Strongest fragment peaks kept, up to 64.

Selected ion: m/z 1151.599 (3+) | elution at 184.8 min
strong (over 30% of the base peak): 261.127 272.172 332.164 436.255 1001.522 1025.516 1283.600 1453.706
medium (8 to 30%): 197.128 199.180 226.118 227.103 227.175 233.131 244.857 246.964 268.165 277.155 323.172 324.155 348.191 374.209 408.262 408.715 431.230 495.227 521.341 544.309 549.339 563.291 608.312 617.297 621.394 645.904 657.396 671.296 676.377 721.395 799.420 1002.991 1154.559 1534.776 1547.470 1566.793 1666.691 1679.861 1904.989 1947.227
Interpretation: M[Oxidation]LAYLILLYDPEPPQLIGIEEPENYLHPR (99%)
PTMs: oxidation on M1 | Elemental formula: C161H246N36O46S | Monoisotopic mass: 3451.7738 Da | Protein: Uncharacterized protein (CT0909, Q8KDY5) | Position in protein: 285-313 | Protein's organism: Chlorobaculum tepidum | Precursor neutral mass: 3451.775 Da | Order not shown by the fragments: M1-L2, L7-E12, P14-Q15, G18-I19, P22-E23, N24-H27, P28-R29
Fragment annotation: 272.17 [y2], 799.42 [y6], 1025.52 [y8], 1154.56 [y9], 1283.60 [y10], 1453.71 [y12], 1566.79 [y13], 1679.86 [y14], 1904.99 [y16], 1001.52 [y17++], 261.13 [b2], 332.16 [b3], 495.23 [b4], 608.31 [b5], 721.40 [b6], 197.13 [b2-CH4SO], 268.17 [b3-CH4SO], 431.23 [b4-CH4SO], 544.31 [b5-CH4SO], 657.40 [b6-CH4SO], 233.13 [a2], 199.18 [internal LI-CO], 226.12 [internal PQ], 227.10 [internal PE], 227.18 [internal LI], 277.16 [internal YL], 323.17 [internal PPQ], 324.16 [internal PEP], 348.19 [internal LAY], 436.26 [internal PPQL], 549.34 [internal PPQLI], 617.30 [internal PENYL]

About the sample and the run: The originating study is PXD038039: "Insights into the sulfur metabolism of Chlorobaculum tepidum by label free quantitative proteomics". The sample was sourced from Chlorobaculum tepidum TLS. Enzymatic digestion was performed using trypsin. Fragmentation mode: HCD.